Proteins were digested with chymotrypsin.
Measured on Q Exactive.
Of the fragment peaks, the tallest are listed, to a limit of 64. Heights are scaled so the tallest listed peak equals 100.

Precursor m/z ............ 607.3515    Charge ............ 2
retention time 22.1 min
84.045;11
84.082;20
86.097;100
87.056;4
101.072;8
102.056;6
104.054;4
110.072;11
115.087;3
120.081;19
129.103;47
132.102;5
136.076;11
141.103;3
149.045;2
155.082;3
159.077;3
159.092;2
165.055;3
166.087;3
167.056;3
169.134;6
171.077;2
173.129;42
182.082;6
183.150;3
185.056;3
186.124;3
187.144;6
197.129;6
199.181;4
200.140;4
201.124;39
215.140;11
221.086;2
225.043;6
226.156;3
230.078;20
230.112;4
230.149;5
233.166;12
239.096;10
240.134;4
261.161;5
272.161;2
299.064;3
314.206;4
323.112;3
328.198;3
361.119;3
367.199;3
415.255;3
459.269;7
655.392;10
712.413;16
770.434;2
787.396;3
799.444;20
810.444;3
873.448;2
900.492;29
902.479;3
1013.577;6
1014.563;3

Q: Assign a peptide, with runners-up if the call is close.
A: SLITSGPVGRNL
Match confidence: confident, 99%

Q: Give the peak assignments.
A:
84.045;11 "unassigned"
84.082;20 "unassigned"
86.097;100 "Imm-L/I"
87.056;4 "Imm-N"
101.072;8 "unassigned"
102.056;6 "unassigned"
104.054;4 "unassigned"
110.072;11 "unassigned"
115.087;3 "unassigned"
120.081;19 "unassigned"
129.103;47 "unassigned"
132.102;5 "y1"
136.076;11 "unassigned"
141.103;3 "unassigned"
149.045;2 "unassigned"
155.082;3 "internal GP"
159.077;3 "unassigned"
159.092;2 "unassigned"
165.055;3 "unassigned"
166.087;3 "unassigned"
167.056;3 "unassigned"
169.134;6 "internal PV-CO"
171.077;2 "unassigned"
173.129;42 "a2"
182.082;6 "unassigned"
183.150;3 "unassigned"
185.056;3 "unassigned"
186.124;3 "unassigned"
187.144;6 "internal IT-CO"
197.129;6 "internal PV"
199.181;4 "unassigned"
200.140;4 "unassigned"
201.124;39 "b2"
215.140;11 "internal IT"
221.086;2 "unassigned"
225.043;6 "unassigned"
226.156;3 "unassigned"
230.078;20 "unassigned"
230.112;4 "unassigned"
230.149;5 "unassigned"
233.166;12 "unassigned"
239.096;10 "unassigned"
240.134;4 "unassigned"
261.161;5 "unassigned"
272.161;2 "unassigned"
299.064;3 "unassigned"
314.206;4 "b3"
323.112;3 "unassigned"
328.198;3 "y6^2+"
361.119;3 "unassigned"
367.199;3 "unassigned"
415.255;3 "b4"
459.269;7 "y4"
655.392;10 "y6"
712.413;16 "y7"
770.434;2 "unassigned"
787.396;3 "unassigned"
799.444;20 "y8"
810.444;3 "unassigned"
873.448;2 "unassigned"
900.492;29 "y9"
902.479;3 "unassigned"
1013.577;6 "y10"
1014.563;3 "unassigned"

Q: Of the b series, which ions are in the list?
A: b2, b3 and b4.